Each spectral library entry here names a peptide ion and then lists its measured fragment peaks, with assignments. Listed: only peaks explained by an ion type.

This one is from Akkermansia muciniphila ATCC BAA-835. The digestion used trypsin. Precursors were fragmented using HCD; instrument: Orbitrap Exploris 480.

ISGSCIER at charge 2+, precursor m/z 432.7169
158.093[62] [y1-NH3]
173.129[115] [a2]
175.119[310] [y1]
201.124[70] [b2]
520.259[39] [y4]
607.288[62] [y5]
664.308[470] [y6]
733.335[52] [y7-H2O]
751.341[1000] [y7]
Assignment confidence: high